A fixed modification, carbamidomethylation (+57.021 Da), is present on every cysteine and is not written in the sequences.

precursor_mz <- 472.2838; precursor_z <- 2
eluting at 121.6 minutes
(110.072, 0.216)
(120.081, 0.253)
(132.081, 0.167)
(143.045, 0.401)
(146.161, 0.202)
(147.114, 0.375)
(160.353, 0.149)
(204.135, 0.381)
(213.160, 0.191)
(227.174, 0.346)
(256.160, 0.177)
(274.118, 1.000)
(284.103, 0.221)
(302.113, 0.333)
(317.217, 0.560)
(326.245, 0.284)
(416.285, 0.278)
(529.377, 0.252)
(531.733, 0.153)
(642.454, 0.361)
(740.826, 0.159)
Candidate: DWLLVLGK, probability 99%
Modifications: none
Precursor error: -0.9 ppm
Matched intensity: 71%
Backbone bonds with an ion: 6 of 7
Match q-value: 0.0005
Neutral mass: 942.553 Da
Residues whose order the peaks leave open: D1-W2
Peak assignments:
147.114 y1
204.135 y2
213.160 internal-LV
227.174 internal-LL
274.118 a2
284.103 b2-H2O
302.113 b2
317.217 y3
326.245 internal-LLV
416.285 y4
529.377 y5
642.454 y6

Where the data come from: The sample material stems from Cupriavidus metallidurans CH34. The sample: medium: Tris-buffered mineral salt medium with sodium gluconate. Enzyme: trypsin. Which instrument and fragmentation? Orbitrap Exploris 480 and HCD.